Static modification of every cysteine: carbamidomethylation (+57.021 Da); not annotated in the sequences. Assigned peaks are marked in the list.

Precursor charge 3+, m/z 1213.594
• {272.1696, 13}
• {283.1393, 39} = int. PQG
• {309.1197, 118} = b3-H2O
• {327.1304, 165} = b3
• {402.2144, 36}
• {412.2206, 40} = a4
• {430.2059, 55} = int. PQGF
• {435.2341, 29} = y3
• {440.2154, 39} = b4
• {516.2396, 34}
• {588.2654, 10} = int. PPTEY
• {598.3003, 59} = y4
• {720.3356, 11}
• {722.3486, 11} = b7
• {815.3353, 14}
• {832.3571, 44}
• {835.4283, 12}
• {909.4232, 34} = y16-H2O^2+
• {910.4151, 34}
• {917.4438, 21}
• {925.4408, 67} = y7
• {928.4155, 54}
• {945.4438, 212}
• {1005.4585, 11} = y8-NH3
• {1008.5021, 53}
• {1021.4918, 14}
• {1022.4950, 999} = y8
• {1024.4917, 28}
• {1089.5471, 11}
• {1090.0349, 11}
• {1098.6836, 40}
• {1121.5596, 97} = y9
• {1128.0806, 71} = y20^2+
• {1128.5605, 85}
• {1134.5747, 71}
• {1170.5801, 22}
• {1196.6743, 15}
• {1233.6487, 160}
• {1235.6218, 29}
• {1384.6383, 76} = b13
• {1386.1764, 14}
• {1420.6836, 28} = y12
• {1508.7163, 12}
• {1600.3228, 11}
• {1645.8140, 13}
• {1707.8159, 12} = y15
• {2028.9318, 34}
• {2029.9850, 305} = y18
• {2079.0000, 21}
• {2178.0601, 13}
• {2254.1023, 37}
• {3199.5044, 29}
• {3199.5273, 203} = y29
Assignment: (pyro)-QSQIPQGFSSNNIPKPPQGTEGEIVPPTEYPYR
ID confidence: probable
Other possibilities: nothing close
Bonds covered: 12 of 32; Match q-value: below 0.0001; Precursor neutral mass: 3637.760 Da; Residues whose order the peaks leave open: Q1-Q3, P5-G7, F8-I13, P14-K15, P16-Q18, G19-E21, G22-I24, P27-E29, P31-R33

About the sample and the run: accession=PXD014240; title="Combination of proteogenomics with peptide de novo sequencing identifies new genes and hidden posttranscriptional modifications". Taxon: Sordaria macrospora. The sample: strain: R19027 (wild type); genotype: wild type; genome: PRJNA391581; material: mycelium; time: 7 days; medium: BMM liquid medium; method: trypsin digestion, pH 8. Cleaved with trypsin.